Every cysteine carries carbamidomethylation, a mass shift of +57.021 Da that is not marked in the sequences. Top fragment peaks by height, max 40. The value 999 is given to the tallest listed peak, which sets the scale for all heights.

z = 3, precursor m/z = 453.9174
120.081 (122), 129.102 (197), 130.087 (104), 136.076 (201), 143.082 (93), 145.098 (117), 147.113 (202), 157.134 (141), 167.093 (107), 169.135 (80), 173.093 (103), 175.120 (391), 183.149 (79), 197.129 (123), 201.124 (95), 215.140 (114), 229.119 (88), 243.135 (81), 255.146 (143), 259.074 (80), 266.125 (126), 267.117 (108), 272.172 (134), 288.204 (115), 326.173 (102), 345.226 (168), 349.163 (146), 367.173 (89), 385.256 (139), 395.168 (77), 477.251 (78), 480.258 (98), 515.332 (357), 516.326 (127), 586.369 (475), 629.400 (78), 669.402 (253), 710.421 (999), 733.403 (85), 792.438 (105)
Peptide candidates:
  AALEAGHPVELPR (0.90)
Molecular formula: C60H98N18O18
Mass error: -0.2 ppm
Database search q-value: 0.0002
From protein: L-threonine dehydratase (ilvA, B4F1U4)
Location: 222-234
Organism: Proteus mirabilis
Observed mass: 1358.730 Da
Peak identities: 175.120 is y1, 272.172 is y2, 385.256 is y3, 710.421 is y6, 143.082 is b2, 255.146 is y2-NH3, 266.125 is internal AGH, 326.173 is internal PVE, 395.168 is internal EAGH
Probably co-isolated: ATM[Oxidation]AGLGLR, charge 2, m/z 453.25; its peaks: 173.093 is b2, 288.204 is y2, 345.226 is y3, 515.332 is y5, 586.369 is y6, 733.403 is y7

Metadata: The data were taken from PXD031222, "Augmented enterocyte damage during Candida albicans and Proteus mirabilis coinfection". Organisms in this study: Candida albicans and Proteus mirabilis HI4320. Conditions of this sample: strain: HI4320; medium: KBM cell culture medium; treatment: none (unconditioned medium); time: 5 h. Digested with trypsin. What were the spectra measured on? Q Exactive HF.